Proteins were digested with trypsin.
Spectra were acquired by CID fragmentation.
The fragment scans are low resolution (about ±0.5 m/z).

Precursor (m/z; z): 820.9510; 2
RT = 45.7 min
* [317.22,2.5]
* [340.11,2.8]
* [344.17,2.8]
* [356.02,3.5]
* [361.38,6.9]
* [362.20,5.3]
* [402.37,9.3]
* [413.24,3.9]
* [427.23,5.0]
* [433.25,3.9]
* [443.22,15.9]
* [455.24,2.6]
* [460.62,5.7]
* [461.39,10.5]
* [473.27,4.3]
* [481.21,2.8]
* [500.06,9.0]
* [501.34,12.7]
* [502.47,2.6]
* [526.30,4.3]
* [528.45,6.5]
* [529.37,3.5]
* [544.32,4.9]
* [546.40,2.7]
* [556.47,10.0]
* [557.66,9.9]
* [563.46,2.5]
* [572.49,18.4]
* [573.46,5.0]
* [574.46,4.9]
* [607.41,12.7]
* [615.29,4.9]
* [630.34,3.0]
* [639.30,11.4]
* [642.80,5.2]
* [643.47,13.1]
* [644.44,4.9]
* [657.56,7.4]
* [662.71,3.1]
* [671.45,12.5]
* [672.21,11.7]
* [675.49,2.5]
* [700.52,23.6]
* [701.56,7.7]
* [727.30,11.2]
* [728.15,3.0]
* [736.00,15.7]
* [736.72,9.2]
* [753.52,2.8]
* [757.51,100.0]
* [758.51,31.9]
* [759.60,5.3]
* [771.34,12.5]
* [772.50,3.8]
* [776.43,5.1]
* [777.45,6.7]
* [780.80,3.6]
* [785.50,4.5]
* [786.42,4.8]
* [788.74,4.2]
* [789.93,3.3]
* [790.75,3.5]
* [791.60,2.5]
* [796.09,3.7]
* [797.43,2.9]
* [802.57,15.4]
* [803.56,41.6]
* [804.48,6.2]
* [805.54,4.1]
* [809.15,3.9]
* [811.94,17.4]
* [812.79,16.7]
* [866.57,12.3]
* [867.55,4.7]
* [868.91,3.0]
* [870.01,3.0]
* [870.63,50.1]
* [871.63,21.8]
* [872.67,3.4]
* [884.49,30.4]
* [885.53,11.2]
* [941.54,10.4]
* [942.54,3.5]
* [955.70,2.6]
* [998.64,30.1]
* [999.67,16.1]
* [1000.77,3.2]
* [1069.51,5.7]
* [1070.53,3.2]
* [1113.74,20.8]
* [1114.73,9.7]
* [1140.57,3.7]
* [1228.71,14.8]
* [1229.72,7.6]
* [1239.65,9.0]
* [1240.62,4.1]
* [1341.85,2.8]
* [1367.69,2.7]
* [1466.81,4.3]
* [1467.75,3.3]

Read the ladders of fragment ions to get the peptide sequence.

For the precursor at m/z 820.9510 in charge state 2+, the neutral mass is 1639.887 Da.

y ladder from the C-terminus, baseline water + proton = 19.018:
y(n) 402.37: +383.35 = an open gap
y(n) 501.34: +98.97 = V
y(n) 572.49: +71.15 = A
y(n) 700.52: +128.03 = a gap that fits K/Q, or A + G (order open)
y(n) 757.51: +56.99 = G
y(n) 870.63: +113.12 = L/I
y(n) 998.64: +128.01 = K/Q
y(n) 1113.74: +115.10 = D
y(n) 1228.71: +114.97 = D
y(n) 1341.85: +113.14 = L/I
MH+ minus the last y ion: 299.04 = a gap that fits L/I + W (order open)

b ions: N-terminus first, starting mass one proton (1.007):
b(n) 413.24: +412.23 = an open gap
b(n) 528.45: +115.21 = D
b(n) 771.34: +242.89 = a gap that fits D + K/Q, or E + N, or G + W, or R + S (order open)
b(n) 884.49: +113.15 = L/I
b(n) 941.54: +57.05 = G
b(n) 1140.57: +199.03 = a gap that fits A + K/Q (order open)
b(n) 1239.65: +99.08 = V
b(n) 1367.69: +128.04 = K/Q
b(n) 1466.81: +99.12 = V
Mass difference, last b ion to MH+ minus H2O: 156.07 = R

So far the sequence reads {299.04}LDD(K/Q)LG{128.03}AV(K/Q)VR, with masses in place of the unread parts. L = Leu or Ile.

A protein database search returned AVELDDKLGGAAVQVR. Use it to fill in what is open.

- AVE: calculated 299.148, observed 299.04
- GA: calculated 128.059, observed 128.03
Total: 1639.889 Da calculated, 1639.887 Da from the precursor.

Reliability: 0.99
Peak identities: 757.51 is y8 | 870.63 is y9 | 758.51 is y8 iso1 | 884.49 is b8 | 998.64 is y10 | 700.52 is y7 | 871.63 is y9 iso1 | 1113.74 is y11 | 572.49 is y5 | 811.94 is parent-18^2+ | 999.67 is y10 iso1 | 736.00 is y14^2+ | 1228.71 is y12 | 643.47 is y6 or b6 | 501.34 is y4 | 771.34 is b7 | 671.45 is y13^2+ | 866.57 is b8-18 | 885.53 is b8 iso1 | 941.54 is b9 | 1114.73 is y11 iso1 | 402.37 is y3 | 500.06 is y10^2+ or b10^2+ | 1239.65 is b13 | 701.56 is y7 iso1 | 1229.72 is y12 iso1 | 528.45 is b5 | 573.46 is y5 iso1 | 785.50 is y15^2+ | 1466.81 is b15 | 1240.62 is b13 iso1 | 413.24 is b4 | 772.50 is b7 iso1 | 1140.57 is b12 | 942.54 is b9 iso1 | 1467.75 is b15 iso1 | 1341.85 is y13 | 753.52 is b7-18 | 1367.69 is b14 | 502.47 is y4 iso1